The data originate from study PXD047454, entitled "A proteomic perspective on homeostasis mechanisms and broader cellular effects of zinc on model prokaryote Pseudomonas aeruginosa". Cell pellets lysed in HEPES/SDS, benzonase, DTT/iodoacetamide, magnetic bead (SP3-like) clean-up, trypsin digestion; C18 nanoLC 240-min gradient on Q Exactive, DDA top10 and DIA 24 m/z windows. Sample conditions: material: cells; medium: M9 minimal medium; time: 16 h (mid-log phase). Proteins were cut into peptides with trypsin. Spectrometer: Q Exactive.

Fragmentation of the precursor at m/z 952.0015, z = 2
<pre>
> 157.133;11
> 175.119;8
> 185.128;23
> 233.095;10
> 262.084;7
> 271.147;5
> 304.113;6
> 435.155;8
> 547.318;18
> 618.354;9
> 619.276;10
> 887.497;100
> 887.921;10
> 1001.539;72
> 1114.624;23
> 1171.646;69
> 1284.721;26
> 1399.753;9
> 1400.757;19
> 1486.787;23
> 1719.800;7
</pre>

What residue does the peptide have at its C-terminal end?
R = arginine.

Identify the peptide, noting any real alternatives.
AIMTSDLGLNPATAGTTIR
Match probability: 99%

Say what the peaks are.
175.119 -> y1; 547.318 -> y5; 618.354 -> y6; 887.497 -> y9; 1001.539 -> y10; 1114.624 -> y11; 1171.646 -> y12; 1284.721 -> y13; 1399.753 -> y14; 1486.787 -> y15; 185.128 -> b2; 619.276 -> b6; 157.133 -> a2; 233.095 -> int(MT); 304.113 -> int(TSD); 435.155 -> int(MTSD)

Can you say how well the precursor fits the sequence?
Theory gives m/z 952.0013; the error is then +0.2 ppm.

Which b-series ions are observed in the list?
b2 and b6.